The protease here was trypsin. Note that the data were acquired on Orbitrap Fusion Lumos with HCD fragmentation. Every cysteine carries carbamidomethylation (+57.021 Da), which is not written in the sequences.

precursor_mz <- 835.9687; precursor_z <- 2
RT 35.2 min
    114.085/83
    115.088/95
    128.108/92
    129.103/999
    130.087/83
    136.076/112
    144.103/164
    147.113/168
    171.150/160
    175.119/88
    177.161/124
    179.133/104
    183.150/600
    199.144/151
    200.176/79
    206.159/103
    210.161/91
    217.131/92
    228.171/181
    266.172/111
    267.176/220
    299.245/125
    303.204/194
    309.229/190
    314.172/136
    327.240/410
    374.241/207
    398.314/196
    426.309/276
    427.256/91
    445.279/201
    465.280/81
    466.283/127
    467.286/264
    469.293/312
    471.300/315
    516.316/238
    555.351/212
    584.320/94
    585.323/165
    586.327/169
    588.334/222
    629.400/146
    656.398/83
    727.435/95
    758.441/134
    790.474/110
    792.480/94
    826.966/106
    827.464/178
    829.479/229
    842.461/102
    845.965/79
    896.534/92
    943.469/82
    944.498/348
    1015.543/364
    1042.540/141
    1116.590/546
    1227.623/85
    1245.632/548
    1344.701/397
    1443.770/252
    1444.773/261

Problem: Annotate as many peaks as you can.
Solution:
129.103  y1-H2O
130.087  y1-NH3
147.113  y1
171.150  int. VV-CO
199.144  int. VV
200.176  a2
210.161  b2-H2O
228.171  b2
299.245  a3
303.204  y3
309.229  b3-H2O
314.172  int. AEI
327.240  b3
374.241  y4
398.314  a4
426.309  b4
427.256  int. VVVE
445.279  y5
516.316  y6
555.351  b5
629.400  y7
656.398  b6
727.435  b7
758.441  y8
826.966  parent-H2O^2
827.464  parent-NH3^2
829.479  y9
842.461  b8
944.498  y10
1015.543  y11
1042.540  b10
1116.590  y12
1227.623  y13-H2O
1245.632  y13
1344.701  y14
1443.770  y15
1444.773  y15 isotope

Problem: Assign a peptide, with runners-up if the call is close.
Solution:
1. KVVVETADAEIAAAGVK (99%)

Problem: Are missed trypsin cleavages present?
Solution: 1 missed, following K1.

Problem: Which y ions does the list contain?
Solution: y1, y3, y4, y5, y6, y7, y8, y9, y10, y11, y12, y13, y14 and y15.